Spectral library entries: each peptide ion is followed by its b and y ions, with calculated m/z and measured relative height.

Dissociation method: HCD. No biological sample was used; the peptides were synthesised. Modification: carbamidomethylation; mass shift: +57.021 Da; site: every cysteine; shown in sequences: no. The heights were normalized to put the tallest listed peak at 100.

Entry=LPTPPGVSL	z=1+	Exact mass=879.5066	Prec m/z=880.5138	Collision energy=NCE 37
m/z (Th)	relative abundance	Ion
132.102	0.44	y1
211.144	7.21	b2
219.134	5.31	y2
312.192	2.38	b3
318.202	1.14	y3
375.224	0.46	y4
409.245	1.63	b4
472.277	31.69	y5
563.319	0.91	b6
569.329	100.00	y6
662.387	1.16	b7
670.377	0.93	y7
749.419	0.53	b8
767.430	0.45	y8

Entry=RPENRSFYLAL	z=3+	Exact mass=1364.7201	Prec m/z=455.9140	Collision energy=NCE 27
m/z (Th)	relative abundance	Ion
132.102	26.61	y1
203.139	10.26	y2
254.161	0.66	b2
370.694	0.71	b6++
383.204	1.05	b3
444.228	6.16	b7++
497.247	0.42	b4
525.759	41.16	b8++
582.301	80.18	b9++
617.820	100.00	b10++
740.380	0.29	b6
1050.512	0.77	b8

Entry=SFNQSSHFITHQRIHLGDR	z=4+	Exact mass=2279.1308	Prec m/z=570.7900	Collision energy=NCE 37
m/z (Th)	relative abundance	Ion
175.119	100.00	y1
235.108	26.15	b2
460.251	10.24	y4
497.781	18.04	y8++
498.276	18.59	y12+++
543.962	14.25	y13+++
566.310	18.93	y9++
572.973	7.87	y14+++
597.310	9.92	y5
616.834	55.42	y10++
673.376	55.91	y11++
746.910	98.05	y12++
815.440	28.37	y13++
858.956	25.27	y14++
902.472	41.16	y15++

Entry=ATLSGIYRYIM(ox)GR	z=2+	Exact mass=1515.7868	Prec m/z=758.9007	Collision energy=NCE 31
m/z (Th)	relative abundance	Ion
173.092	47.51	b2
175.119	100.00	y1
232.140	39.94	y2
286.176	12.51	b3
373.208	23.91	b4
379.176	16.22	y3
430.230	18.59	b5
492.260	11.06	y4
543.314	23.17	b6
572.800	24.66	y9++
616.316	16.97	y10++
643.334	11.10	b11++
655.323	38.43	y5
672.858	13.11	y11++
723.382	15.91	y12++
862.478	30.69	b8
1025.542	17.49	b9
1138.625	51.32	b10
1285.661	18.46	b11
1342.682	11.16	b12

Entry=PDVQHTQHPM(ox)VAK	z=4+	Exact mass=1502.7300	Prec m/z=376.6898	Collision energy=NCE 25
m/z (Th)	relative abundance	Ion
147.113	10.00	y1
213.087	12.52	b2
218.150	7.64	y2
281.157	100.00	y5++
289.140	6.63	b5++
312.155	6.16	b3
315.151	7.21	b8+++
317.218	6.83	y3
339.664	1.41	b6++
347.502	1.27	b9+++
349.686	3.48	y6++
355.515	5.63	y9+++
396.514	13.51	b10+++
398.201	1.47	y10+++
403.693	6.44	b7++
429.536	5.56	b11+++
431.224	9.64	y11+++
440.214	8.45	b4
453.215	1.84	b12+++
464.239	16.47	y8++
469.566	37.82	y12+++
472.223	27.98	b8++
532.769	9.52	y9++
561.307	23.83	y5
577.273	6.00	b5
594.267	10.66	b10++
596.798	4.06	y10++
643.801	3.30	b11++
678.321	4.45	b6
698.365	3.80	y6
806.379	12.82	b7

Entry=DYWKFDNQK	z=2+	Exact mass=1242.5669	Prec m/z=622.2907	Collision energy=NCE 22
m/z (Th)	relative abundance	Ion
147.113	16.44	y1
275.171	5.28	y2
279.098	26.59	b2
389.214	33.76	y3
465.177	28.83	b3
483.246	100.00	y7++
485.209	1.86	b7++
504.241	18.82	y4
549.238	2.28	b8++
564.777	92.29	y8++
593.272	6.64	b4
651.310	80.47	y5
740.340	8.62	b5
779.405	56.54	y6
855.367	26.44	b6
965.484	30.30	y7
969.410	6.05	b7
1097.469	9.84	b8